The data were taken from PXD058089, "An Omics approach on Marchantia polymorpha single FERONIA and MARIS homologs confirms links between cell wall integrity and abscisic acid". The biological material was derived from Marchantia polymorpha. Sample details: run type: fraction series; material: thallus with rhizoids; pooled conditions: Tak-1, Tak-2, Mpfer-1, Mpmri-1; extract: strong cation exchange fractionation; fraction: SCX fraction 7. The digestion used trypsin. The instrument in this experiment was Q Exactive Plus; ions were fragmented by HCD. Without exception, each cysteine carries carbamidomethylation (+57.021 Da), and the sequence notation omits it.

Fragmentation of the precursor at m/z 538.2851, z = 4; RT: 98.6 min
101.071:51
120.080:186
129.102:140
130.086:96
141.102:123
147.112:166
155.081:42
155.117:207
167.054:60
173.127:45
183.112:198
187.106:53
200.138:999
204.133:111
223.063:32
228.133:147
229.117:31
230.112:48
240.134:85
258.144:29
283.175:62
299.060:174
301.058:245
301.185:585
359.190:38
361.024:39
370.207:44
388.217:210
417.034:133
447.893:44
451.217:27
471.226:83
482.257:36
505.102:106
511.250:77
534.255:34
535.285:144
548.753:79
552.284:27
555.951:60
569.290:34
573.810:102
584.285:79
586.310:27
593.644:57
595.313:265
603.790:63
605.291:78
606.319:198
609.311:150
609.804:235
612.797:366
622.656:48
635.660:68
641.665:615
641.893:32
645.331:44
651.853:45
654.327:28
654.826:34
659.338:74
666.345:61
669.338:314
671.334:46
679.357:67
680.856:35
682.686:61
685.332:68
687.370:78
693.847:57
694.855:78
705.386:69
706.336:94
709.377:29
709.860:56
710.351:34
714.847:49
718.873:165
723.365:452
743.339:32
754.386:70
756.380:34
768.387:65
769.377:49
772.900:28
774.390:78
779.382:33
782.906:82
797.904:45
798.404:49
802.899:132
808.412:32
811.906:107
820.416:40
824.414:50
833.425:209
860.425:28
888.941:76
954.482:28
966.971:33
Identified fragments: y1 +K at 147.11; y2 +G at 204.13; y3 +P at 301.19; y4 +S at 388.22; y5 +F at 535.29; y6 +A at 606.32; y7 +V at 705.39; y11(2+) at 584.29; y12(2+) +G at 612.80; y13(2+) +I at 669.34; y14(2+) +V at 718.87; y15(2+) +Q at 782.91; y16(2+) +T at 833.43; b2 +NI at 228.13; b6 at 586.31; y1-18 at 129.10; y1-17 at 130.09; y2-17 at 187.11; y3-18 at 283.18; y4-18 at 370.21; y12-18(2+) at 603.79; y14-18(2+) at 709.86; y15-17(2+) at 774.39; y16-18(2+) at 824.41; b6-17 at 569.29; a2 at 200.14; int GP at 155.08; int TQ at 230.11; int IGS-18 at 240.13; int IGS at 258.14; int GSIT at 359.19; immonium Q at 101.07; immonium F at 120.08
Candidate: NIGSITQVIGPVLDVAFSPGK and a calcium ion in place of two protons (+37.947 Da), position not fixed by the fragments
Conf.: probable, 90%
Protein match: ATP synthase subunit beta, chloroplastic (atpB, P06284)
Measured neutral mass: 2149.111 Da